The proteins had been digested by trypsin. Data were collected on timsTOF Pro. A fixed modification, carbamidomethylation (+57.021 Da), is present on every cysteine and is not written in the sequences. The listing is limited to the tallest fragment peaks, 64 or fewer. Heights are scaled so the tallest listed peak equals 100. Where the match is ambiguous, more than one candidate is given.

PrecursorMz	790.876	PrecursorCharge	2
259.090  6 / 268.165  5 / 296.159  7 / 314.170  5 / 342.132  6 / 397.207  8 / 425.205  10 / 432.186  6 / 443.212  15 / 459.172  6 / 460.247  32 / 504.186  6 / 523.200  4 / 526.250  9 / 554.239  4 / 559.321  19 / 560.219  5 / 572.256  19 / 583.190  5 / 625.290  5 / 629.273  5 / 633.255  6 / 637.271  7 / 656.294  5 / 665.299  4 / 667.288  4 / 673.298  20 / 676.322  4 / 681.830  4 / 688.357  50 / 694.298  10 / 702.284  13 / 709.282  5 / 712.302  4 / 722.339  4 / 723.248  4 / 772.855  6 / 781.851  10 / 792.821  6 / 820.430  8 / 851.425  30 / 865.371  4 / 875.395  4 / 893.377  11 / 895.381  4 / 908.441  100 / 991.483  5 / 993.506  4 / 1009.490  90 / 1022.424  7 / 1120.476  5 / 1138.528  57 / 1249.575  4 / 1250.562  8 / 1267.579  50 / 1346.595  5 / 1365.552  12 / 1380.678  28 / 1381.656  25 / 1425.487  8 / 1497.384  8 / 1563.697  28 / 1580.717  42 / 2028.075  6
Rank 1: EAIEETGYEVGEVR
Certainty: confident, 99%
PTMs: none | Elemental formula: C67H105N17O27 | Bonds covered: 9 of 13 | Measured neutral mass: 1579.737 Da | Stretches of unproven order: E1-A2, G11-R14
Annotation: 259.090 [internal-EE], 296.159 [b3-H2O], 314.170 [b3], 425.205 [b4-H2O], 443.212 [b4], 460.247 [y4], 554.239 [b5-H2O], 559.321 [y5], 572.256 [b5], 625.290 [y11-H2O++], 673.298 [b6], 681.830 [y12-H2O++], 688.357 [y6], 712.302 [b7-H2O], 851.425 [y7], 875.395 [b8-H2O], 893.377 [b8], 908.441 [y8], 991.483 [y9-H2O], 1009.490 [y9], 1022.424 [b9], 1138.528 [y10], 1249.575 [y11-H2O], 1250.562 [y11-NH3], 1267.579 [y11], 1380.678 [y12]